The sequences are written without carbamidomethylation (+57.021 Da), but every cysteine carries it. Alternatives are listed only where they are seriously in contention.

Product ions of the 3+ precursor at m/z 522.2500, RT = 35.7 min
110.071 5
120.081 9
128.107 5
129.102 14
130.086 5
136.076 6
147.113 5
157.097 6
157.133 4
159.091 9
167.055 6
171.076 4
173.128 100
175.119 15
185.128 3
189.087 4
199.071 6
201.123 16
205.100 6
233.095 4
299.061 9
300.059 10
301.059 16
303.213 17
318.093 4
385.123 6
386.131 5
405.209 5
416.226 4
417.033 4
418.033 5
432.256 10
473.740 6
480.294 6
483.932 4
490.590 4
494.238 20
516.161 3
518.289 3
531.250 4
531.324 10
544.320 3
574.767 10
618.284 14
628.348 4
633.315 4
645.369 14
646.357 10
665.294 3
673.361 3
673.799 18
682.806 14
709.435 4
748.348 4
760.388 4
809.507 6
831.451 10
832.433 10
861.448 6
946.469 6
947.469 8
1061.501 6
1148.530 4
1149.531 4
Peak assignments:
m/z 175.119: y1 +R
m/z 303.213: y2 +K
m/z 432.256: y3 +E
m/z 531.324: y4 +V
m/z 645.369: y5 +N
m/z 831.451: y6 +W
m/z 416.226: y6++
m/z 946.469: y7 +D
m/z 473.740: y7++
m/z 1061.501: y8 +N[+0.9840]
m/z 531.250: y8++
m/z 1148.530: y9 +S
m/z 574.767: y9++
m/z 618.284: y10++ +S
m/z 682.806: y11++ +E
m/z 201.123: b2 +SI
m/z 673.799: y11-H2O++
m/z 173.128: a2
m/z 318.093: int(SN[+0.9840]D)
m/z 159.091: imm(W)
m/z 1149.531: y9 isotope
Suggested sequence: SIESSN[+0.9840]DWNVEKR
Conf.: good
Mods: deamidation on N6
Theoretical neutral mass: 1563.7165 Da
Mass error: +7.4 ppm

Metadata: Source organism: Homo sapiens. For these spectra the fragmentation method was HCD.